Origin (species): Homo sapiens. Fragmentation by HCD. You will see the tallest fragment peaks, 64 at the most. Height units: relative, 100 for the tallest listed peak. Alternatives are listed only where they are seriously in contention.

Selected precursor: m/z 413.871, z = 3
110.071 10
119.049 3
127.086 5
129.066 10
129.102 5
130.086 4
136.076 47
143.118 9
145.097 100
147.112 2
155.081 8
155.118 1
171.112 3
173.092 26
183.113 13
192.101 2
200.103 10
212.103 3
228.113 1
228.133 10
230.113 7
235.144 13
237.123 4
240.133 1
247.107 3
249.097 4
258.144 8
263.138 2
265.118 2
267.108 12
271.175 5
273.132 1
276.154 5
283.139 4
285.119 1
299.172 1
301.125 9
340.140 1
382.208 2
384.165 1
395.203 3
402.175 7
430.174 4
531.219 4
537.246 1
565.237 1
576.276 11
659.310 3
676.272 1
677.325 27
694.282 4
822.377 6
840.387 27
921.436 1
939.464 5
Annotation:
mz,ion
147.11,y1 +K
276.15,y2 +E
576.28,y4 +YH
677.33,y5 +T
840.39,y6 +Y
939.46,y7 +V
173.09,b2 +TA
230.11,b3 +G
129.10,y1-H2O
130.09,y1-NH3
258.14,y2-H2O
395.20,y3-H2O
659.31,y5-H2O
822.38,y6-H2O
921.44,y7-H2O
155.08,b2-H2O
212.10,b3-H2O
283.14,b4-H2O
382.21,b5-H2O
145.10,a2
129.07,int AG
143.12,int AV-CO
171.11,int AV
200.10,int AGA
228.13,int GAV
235.14,int VY-CO
237.12,int YT-CO
247.11,int YT-H2O
249.10,int HE-H2O
263.14,int VY
265.12,int YT
267.11,int HE
299.17,int AGAV
384.17,int TYH-H2O
402.18,int TYH
430.17,int YHE
531.22,int TYHE
565.24,int YTYH
110.07,H immonium
136.08,Y immonium
Leading candidate: TAGAVYTYHEK - 99%
Modifications: none
Chemical formula: C56H82N14O18
Explained intensity: 89%
Cleavages seen: 8 of 10
Source protein: Nitric oxide synthase-interacting protein (NOSIP, Q9Y314)
Location: 9-19
Precursor neutral mass: 1238.591 Da
Residues the ladder does not order: T1-A2, Y8-H9